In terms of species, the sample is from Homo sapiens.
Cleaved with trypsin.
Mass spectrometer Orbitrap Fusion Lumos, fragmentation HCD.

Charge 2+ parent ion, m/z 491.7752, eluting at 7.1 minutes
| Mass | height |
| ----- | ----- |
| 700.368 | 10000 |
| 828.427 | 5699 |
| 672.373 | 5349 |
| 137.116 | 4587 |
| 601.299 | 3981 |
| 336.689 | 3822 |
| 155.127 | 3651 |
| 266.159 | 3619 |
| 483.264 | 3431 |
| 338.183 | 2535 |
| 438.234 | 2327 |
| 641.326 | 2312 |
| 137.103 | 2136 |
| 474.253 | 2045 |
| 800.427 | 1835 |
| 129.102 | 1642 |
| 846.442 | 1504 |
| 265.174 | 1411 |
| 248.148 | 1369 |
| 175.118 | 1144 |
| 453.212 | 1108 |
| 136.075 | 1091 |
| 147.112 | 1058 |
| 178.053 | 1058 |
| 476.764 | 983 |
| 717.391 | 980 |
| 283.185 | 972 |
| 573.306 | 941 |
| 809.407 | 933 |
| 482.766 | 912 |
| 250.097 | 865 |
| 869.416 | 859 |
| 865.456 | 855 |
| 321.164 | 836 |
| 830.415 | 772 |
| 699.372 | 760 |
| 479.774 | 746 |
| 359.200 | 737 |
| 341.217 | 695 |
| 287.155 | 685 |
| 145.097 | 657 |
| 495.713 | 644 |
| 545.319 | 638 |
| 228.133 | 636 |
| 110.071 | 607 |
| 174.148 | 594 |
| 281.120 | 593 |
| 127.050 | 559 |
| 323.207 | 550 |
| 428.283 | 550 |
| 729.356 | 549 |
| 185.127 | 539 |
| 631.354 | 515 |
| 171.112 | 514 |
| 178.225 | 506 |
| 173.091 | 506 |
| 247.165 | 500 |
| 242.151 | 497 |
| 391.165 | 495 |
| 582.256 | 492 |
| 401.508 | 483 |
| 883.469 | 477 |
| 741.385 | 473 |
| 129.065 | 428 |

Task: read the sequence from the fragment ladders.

With a charge of 2+, the precursor at m/z 491.7752 amounts to 981.536 Da as a neutral molecule.

y ions, from the C-terminus, starting at water plus a proton (19.018):
y1 155.127: +136.109 = K(+8.01)
y2 283.185: +128.058 = Q
y4 545.319: +262.134 = possibly V + Y (order not shown)
y ion 883.469: +338.150 = a stretch that the mass alone does not identify
What is left from the last y ion to MH+: 99.07 = V

Reading the b ions from the N-terminus, with a proton (1.007) as the start:
b ion 323.207: +322.200 = a stretch that the mass alone does not identify
b ion 438.234: +115.027 = D
b ion 601.299: +163.065 = Y
b ion 700.368: +99.069 = V
b ion 828.427: +128.059 = Q
From the last b ion up to MH+ less water: 136.11 = K(+8.01)

Across the two ladders, b 323.207 to the complement of y 883.469: 223.13 = a stretch that the mass alone does not identify

Combined: V[223.13]DYVQK[Label:13C(6)15N(2)]. These steps give only the mass of each gap.

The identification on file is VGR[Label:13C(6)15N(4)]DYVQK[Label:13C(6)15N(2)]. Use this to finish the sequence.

- GR[Label:13C(6)15N(4)]: calculated 223.131, observed 223.13
Total: 981.536 Da calculated, 981.536 Da from the precursor.

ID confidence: confident, 99%
Matched peaks: 700.368 [b6] | 828.427 [b7] | 672.373 [a6] | 137.116 [y1-18] | 601.299 [b5] | 155.127 [y1] | 266.159 [y2-17] | 483.264 [prec-17^2] | 438.234 [b4] | 800.427 [a7] | 129.102 [a2] | 265.174 [y2-18] | 136.075 [imm(Y)] | 283.185 [y2] | 573.306 [a5] | 482.766 [prec-18^2] | 865.456 [y7-18] | 545.319 [y4] | 228.133 [VQ internal] | 323.207 [b3] | 883.469 [y7]